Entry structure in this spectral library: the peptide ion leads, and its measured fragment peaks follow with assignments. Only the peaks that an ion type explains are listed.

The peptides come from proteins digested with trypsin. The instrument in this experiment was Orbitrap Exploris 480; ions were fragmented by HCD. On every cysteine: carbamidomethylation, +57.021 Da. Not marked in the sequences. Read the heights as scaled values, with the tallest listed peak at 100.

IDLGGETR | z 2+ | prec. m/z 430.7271
158.093,4% <y1-NH3>
159.076,7% <int. GE-CO>
171.113,5% <int. LG>
175.119,15% <y1>
187.072,15% <int. GE>
201.123,46% <a2>
229.118,47% <b2>
259.140,9% <y2-NH3>
276.166,31% <y2>
286.140,4% <int. DLG>
316.671,3% <y6²⁺>
345.141,3% <int. GGET>
405.210,3% <y3>
462.230,14% <y4>
502.228,4% <y5-NH3>
519.251,92% <y5>
614.331,2% <y6-H2O>
615.307,2% <y6-NH3>
632.336,100% <y6>
729.350,8% <y7-H2O>
747.363,98% <y7>
Confidence: very high

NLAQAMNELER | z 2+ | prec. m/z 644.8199
175.119,38% <y1>
200.139,100% <a2>
228.134,65% <b2>
299.172,29% <b3>
660.333,17% <y5>
791.369,37% <y6>
862.408,67% <y7>
973.443,21% <y8-NH3>
990.466,61% <y8>
1061.504,80% <y9>
Confidence: very high

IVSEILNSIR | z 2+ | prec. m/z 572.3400
169.098,3% <int. VS-H2O>
175.119,9% <y1>
185.165,89% <a2>
187.108,2% <int. VS>
189.087,3% <int. SE-CO>
201.123,2% <int. SI>
213.160,26% <b2>
217.081,7% <int. SE>
300.194,3% <b3>
330.167,5% <int. SEI>
375.235,3% <y3>
411.225,2% <b4-H2O>
429.238,3% <b4>
489.279,10% <y4>
602.362,16% <y5>
715.446,18% <y6>
844.486,10% <y7>
931.521,100% <y8>
1030.590,14% <y9>
Confidence: very high

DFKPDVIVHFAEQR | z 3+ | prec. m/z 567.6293
120.081,35% <imm(F)>
175.119,18% <y1>
235.107,50% <a2>
303.179,42% <y2>
343.163,17% <b6-NH3²⁺>
394.199,23% <y6²⁺>
443.732,15% <y7²⁺>
480.264,20% <y12³⁺>
503.258,29% <y4>
549.807,14% <y9²⁺>
650.328,71% <y5>
655.846,86% <y11²⁺>
702.341,14% <b6>
787.384,100% <y6>
886.446,58% <y7>
999.537,26% <y8>
1098.605,14% <y9>
Confidence: very high

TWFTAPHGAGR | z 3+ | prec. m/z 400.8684
120.081,26% <imm(F)>
129.066,21% <int. GA>
145.097,3% <int. TA-CO>
158.093,7% <y1-NH3>
159.092,10% <imm(W)>
173.093,4% <int. TA>
175.119,48% <y1>
235.119,5% <int. PH>
249.131,22% <y5²⁺>
260.139,30% <a2>
288.134,7% <b2>
297.659,33% <y6²⁺>
305.161,7% <y9³⁺>
333.177,9% <y7²⁺>
360.199,16% <y4>
383.700,6% <y8²⁺>
457.237,8% <y9²⁺>
497.257,9% <y5>
594.310,32% <y6>
665.350,12% <y7>
686.333,100% <b6-H2O>
766.396,9% <y8>
Confidence: very high

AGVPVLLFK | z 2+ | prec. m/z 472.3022
120.081,100% <imm(F)>
129.066,12% <b2>
129.102,91% <y1-H2O>
130.086,18% <y1-NH3>
147.113,54% <y1>
200.140,19% <a3>
228.134,25% <b3>
294.181,25% <y2>
310.212,52% <y5²⁺>
358.739,51% <y6²⁺>
407.263,13% <y3>
423.296,16% <int. PVLL>
520.350,35% <y4>
619.414,12% <y5>
716.468,80% <y6>
Confidence: very high